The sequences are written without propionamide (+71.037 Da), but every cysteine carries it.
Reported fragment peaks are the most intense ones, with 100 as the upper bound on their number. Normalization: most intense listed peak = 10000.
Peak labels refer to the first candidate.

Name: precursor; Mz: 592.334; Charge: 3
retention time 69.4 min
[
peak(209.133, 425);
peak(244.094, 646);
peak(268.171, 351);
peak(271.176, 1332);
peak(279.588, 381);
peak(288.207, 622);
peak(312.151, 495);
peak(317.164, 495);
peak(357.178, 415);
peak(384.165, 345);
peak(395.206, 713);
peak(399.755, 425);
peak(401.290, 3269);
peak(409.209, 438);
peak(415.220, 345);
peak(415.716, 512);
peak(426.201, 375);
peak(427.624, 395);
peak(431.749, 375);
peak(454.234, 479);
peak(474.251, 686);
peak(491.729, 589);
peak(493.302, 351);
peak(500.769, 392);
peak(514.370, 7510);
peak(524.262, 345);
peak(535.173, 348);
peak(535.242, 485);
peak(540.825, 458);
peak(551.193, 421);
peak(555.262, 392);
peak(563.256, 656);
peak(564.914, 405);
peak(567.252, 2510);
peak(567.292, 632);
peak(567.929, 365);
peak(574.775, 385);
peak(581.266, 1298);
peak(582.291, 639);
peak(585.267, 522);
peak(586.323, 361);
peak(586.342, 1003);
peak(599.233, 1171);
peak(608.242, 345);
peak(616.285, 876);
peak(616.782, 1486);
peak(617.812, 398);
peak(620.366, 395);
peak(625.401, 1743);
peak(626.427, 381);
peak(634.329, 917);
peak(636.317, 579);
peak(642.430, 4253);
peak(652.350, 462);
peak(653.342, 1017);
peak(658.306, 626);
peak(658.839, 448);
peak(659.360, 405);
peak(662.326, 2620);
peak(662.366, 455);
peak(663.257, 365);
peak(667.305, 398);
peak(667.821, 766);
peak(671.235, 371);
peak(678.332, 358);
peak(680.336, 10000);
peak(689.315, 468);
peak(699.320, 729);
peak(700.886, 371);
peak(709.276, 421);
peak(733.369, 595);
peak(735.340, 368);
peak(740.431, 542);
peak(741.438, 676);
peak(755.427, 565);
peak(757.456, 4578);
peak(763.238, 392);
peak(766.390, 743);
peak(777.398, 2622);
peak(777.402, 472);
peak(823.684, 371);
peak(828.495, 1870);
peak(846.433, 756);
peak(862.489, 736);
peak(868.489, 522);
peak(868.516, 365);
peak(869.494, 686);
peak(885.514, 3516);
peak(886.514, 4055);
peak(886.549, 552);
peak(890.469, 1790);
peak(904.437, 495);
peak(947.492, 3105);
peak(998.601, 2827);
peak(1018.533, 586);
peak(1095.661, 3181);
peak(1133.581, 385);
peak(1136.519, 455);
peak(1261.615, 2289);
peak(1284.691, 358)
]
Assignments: 244.094 -> internal-DQ | 271.176 -> y2-NH3 | 288.207 -> y2 | 357.178 -> internal-DQI | 395.206 -> internal-HGTV | 401.290 -> y3 | 454.234 -> internal-PLGAD | 474.251 -> b10 2+ | 500.769 -> b11-H2O 2+ | 514.370 -> y4 | 563.256 -> b6-H2O | 567.292 -> b12 2+ | 581.266 -> b6 | 582.291 -> internal-PLGADQ | 586.323 -> precursor-H2O 3+ | 625.401 -> y5-NH3 | 642.430 -> y5 | 662.326 -> b7-H2O | 680.336 -> b7 | 740.431 -> y6-NH3 | 757.456 -> y6 | 777.398 -> b8 | 828.495 -> y7 | 868.489 -> y8-NH3 | 885.514 -> y8 | 890.469 -> b9 | 947.492 -> b10 | 998.601 -> y9 | 1018.533 -> b11 | 1095.661 -> y10 | 1261.615 -> b13
Suggested sequence: LDGHGTVPLGADQILLR
Estimated confidence: almost certain
Also possible: none in contention
PTMs: none
Monoisotopic mass: 1773.9737 Da
Intensity explained: 61%
Protein: Phospholipid-transporting ATPase IA (ATP8A1, Q9Y2Q0)
Location: 237-253
Protein's organism: Homo sapiens
Order taken from the database: L1-T6, L16-R17

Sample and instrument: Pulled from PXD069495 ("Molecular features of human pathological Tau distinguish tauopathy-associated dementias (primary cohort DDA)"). Species of origin: Homo sapiens. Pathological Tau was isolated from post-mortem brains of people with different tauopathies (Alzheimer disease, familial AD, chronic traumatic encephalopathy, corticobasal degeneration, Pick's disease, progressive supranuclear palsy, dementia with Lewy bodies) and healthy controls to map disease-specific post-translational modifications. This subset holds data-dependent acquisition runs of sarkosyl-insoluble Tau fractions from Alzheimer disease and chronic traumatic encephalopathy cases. Experimental condition: material: cerebral cortex; clinical group: Alzheimer disease; extract: sarkosyl-insoluble fraction. The enzyme used for digestion was trypsin. Instrument: timsTOF Pro.